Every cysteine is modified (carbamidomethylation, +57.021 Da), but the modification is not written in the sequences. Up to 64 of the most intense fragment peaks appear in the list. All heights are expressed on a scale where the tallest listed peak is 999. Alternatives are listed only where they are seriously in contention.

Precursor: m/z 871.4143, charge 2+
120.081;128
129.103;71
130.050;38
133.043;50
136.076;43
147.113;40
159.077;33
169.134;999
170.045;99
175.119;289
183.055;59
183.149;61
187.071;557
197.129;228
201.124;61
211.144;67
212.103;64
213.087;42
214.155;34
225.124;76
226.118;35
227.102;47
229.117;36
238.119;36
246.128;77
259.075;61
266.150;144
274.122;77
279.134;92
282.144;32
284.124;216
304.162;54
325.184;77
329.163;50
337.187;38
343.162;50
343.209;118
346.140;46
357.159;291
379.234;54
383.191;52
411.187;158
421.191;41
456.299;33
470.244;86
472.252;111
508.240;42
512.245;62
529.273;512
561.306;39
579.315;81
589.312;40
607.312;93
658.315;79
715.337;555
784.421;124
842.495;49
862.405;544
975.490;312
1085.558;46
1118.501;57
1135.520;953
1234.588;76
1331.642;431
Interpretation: (-17.03)-QLGEPVCLFGEGPAER
Reliability: confident
Formula: C76H116N20O25S | Precursor mass error: -0.0 ppm | Intensity explained: 70% | Backbone bonds with an ion: 13 of 15 | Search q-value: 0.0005 | Measured neutral mass: 1740.814 Da
Matched peaks:
  1135.520 y10
  187.071 internal-GE
  715.337 y7
  862.405 y8
  529.273 y5
  1331.642 y12
  975.490 y9
  357.159 internal-PVC
  175.119 y1
  197.129 a2
  284.124 internal-GEP
  411.187 b4
  120.081 imm. F
  472.252 y4
  607.312 b6
  470.244 internal-PVCL
  579.315 a6
  658.315 y6
  274.122 internal-CL
  246.128 internal-CL-CO
  225.124 b2
  1234.588 y11
  512.245 y5-NH3
  1118.501 y10-NH3
  304.162 y2
  383.191 a4
  133.043 imm. C(cam)
  227.102 internal-EP
  508.240 b5
  421.191 internal-CLF
  226.118 internal-GPA
  159.077 internal-GE-CO
  282.144 b3

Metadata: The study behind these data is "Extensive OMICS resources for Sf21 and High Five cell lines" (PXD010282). Organisms in this study: Spodoptera frugiperda and Trichoplusia ni. Conditions of this sample: strain: Sf21; material: cells; extract: tryptic peptides, high pH reversed-phase prefractionated; method: MaxQuant Andromeda peak list, HCD FTMS. Digestion enzyme: trypsin. Note that fragments of known charge are reported as if singly charged.